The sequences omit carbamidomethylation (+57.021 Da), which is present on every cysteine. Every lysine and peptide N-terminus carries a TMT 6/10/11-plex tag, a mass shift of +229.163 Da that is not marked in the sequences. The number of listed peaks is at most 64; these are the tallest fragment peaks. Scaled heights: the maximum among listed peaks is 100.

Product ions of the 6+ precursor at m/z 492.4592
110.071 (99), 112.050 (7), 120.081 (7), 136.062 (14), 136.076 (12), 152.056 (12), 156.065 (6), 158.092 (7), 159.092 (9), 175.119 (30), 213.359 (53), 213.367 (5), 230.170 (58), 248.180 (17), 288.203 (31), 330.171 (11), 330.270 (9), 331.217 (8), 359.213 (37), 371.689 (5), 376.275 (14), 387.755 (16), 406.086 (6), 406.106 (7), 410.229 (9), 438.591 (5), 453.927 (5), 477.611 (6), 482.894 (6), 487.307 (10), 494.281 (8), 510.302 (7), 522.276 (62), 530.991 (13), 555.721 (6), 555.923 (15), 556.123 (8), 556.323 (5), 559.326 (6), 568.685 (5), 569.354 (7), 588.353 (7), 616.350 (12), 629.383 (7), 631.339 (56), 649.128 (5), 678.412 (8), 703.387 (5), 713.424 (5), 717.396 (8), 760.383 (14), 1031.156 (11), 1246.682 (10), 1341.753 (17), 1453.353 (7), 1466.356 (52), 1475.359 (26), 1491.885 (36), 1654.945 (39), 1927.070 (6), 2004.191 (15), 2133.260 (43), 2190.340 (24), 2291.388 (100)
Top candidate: EYHTEKLVTSKGDKELR, high
Mods: only the fixed ones | Calculated monoisotopic mass: 2948.7106 Da | Share of listed intensity explained: 61% | Protein match: Fibrinogen alpha chain (FGA, P02671)
Peak labels: 110.071 (Imm-H); 136.076 (Imm-Y); 158.092 (y(1)-NH3); 175.119 (y(1)); 230.170 (tag ion); 288.203 (y(2)); 330.171 (b(3)^2+); 331.217 (a(1)); 359.213 (b(1)); 371.689 (b(4)-H2O^2+); 387.755 (y(4)^2+); 453.927 (b(7)^3+); 487.307 (internal EK); 494.281 (a(2)); 522.276 (b(2)); 530.991 (y(10)^3+); 568.685 (y(11)^3+); 588.353 (internal TEK); 631.339 (a(3)); 760.383 (b(4)); 1031.156 (y(12)^2+); 1246.682 (b(6)); 1341.753 (b(7)-H2O); 1475.359 (prec^2+); 1491.885 (y(9)); 2190.340 (y(13)); 2291.388 (y(14))

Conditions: Organism: Homo sapiens. Experimental condition: material: esophageal biopsy; multiplexed: Barrett's esophagus, paired adjacent normal and non-Barrett's control biopsies. Proteins were subjected to digestion with trypsin. Data acquired on Q Exactive HF-X. Note that fragments of known charge are reported as if singly charged.